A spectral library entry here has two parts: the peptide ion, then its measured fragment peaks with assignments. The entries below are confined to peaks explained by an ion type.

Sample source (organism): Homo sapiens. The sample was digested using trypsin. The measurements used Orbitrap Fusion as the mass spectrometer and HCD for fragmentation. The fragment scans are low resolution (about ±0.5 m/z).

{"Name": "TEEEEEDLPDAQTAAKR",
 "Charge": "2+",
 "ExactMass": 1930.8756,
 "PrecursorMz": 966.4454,
 "msms": [[203.17, 50.6, "a2"], [231.00, 61.8, "b2"], [535.95, 80.4, "y10^2+"], [722.45, 65.3, "y13^2+"], [745.29, 70.7, "y7"], [747.34, 54.3, "b6"], [842.63, 91.3, "y15-18^2+ or y8-18"], [860.43, 50.0, "y8"], [862.10, 100.0, "b7"], [939.41, 54.6, "y9-18"], [975.49, 76.2, "b8"], [1185.65, 72.3, "y11"]]}
P(correct): 99%

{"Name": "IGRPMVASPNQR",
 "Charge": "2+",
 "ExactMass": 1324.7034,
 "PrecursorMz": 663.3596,
 "msms": [[157.11, 14.1, "y1-18"], [175.16, 35.7, "y1"], [299.35, 15.2, "a3"], [310.18, 9.8, "b3-17"], [327.32, 74.4, "b3"], [497.29, 19.0, "y4-17"], [500.46, 18.1, "y9^2+"], [555.45, 14.0, "b5"], [584.34, 13.2, "y5-17"], [601.35, 17.5, "y5"], [654.61, 45.0, "precursor-18^2+"], [672.49, 29.8, "y6"], [725.53, 12.1, "b7"], [771.57, 12.7, "y7"], [794.62, 12.6, "b8-18"], [795.50, 18.9, "b8-17"], [796.55, 9.8, "b8-17 isotope"], [812.56, 29.4, "b8"], [813.55, 15.6, "b8 isotope"], [999.66, 100.0, "y9"], [1000.64, 68.2, "y9 isotope"], [1023.58, 22.6, "b10"]]}
P(correct): 99%

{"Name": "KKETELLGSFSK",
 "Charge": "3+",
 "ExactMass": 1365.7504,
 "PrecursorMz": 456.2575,
 "msms": [[120.05, 23.1, "immonium F"], [129.14, 30.6, "y1-18 or b2^2+"], [147.09, 15.5, "y1"], [216.22, 7.9, "y2-18"], [234.18, 20.5, "y2"], [240.20, 8.0, "b2-17"], [319.86, 15.6, "y6^2+"], [356.45, 10.8, "b6-18^2+"], [365.49, 16.0, "b6^2+"], [381.30, 20.5, "y3"], [468.37, 15.4, "y4"], [525.34, 100.0, "y5"], [526.35, 33.3, "y5 isotope"], [598.46, 7.9, "b5-18"], [616.45, 21.4, "b5"], [617.45, 6.2, "b5 isotope"], [638.42, 52.3, "y6"], [639.43, 22.0, "y6 isotope"], [711.47, 7.8, "b6-18"], [729.46, 37.5, "b6"], [730.40, 16.8, "b6 isotope"], [751.47, 11.5, "y7"]]}
P(correct): 99%